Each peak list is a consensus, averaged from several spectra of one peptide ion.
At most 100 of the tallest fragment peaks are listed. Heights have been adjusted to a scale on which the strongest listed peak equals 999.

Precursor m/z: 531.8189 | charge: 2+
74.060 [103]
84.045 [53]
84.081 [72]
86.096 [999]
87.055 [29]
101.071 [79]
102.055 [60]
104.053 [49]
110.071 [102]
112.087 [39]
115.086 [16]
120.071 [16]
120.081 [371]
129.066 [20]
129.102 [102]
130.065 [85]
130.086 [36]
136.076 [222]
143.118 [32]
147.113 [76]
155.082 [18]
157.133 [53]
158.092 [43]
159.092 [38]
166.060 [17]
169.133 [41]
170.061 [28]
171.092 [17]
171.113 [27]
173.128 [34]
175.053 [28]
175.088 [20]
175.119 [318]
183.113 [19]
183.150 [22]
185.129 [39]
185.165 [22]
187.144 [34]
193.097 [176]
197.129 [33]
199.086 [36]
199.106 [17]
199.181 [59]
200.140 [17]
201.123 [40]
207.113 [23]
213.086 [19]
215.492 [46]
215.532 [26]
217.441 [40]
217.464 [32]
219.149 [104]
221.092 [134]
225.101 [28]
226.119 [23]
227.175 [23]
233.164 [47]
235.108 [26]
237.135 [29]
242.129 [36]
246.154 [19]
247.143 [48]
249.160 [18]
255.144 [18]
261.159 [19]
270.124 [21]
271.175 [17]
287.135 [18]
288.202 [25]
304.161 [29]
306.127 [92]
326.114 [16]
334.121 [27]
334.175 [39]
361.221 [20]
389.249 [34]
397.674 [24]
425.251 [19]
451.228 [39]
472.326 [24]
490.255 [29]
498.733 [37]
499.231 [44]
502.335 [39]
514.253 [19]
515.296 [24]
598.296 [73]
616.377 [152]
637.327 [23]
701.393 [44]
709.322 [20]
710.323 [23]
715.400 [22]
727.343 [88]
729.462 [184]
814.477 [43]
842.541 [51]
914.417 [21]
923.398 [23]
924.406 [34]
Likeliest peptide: GYILNLTIR
Conf.: very high, 99%
Other contenders: none close
Modified residues: none
Molecular formula: C49H83N13O13
Monoisotopic mass: 1061.6233 Da
Intensity explained: 45%
Taxon: Escherichia coli
Residues the ladder does not order: G1-Y2
Fragment ions: 175.119 y1 | 288.202 y2 | 389.249 y3 | 502.335 y4 | 616.377 y5 | 729.462 y6 | 842.541 y7 | 221.092 b2 | 334.175 b3 | 158.092 y1-NH3 | 271.175 y2-NH3 | 193.097 a2 | 199.181 IL-CO internal | 227.175 IL internal | 74.060 imm(T) | 86.096 imm(L/I) | 87.055 imm(N) | 112.087 imm(R-NH3) | 136.076 imm(Y)

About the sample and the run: The sample is from Escherichia coli. The fragments were produced by HCD.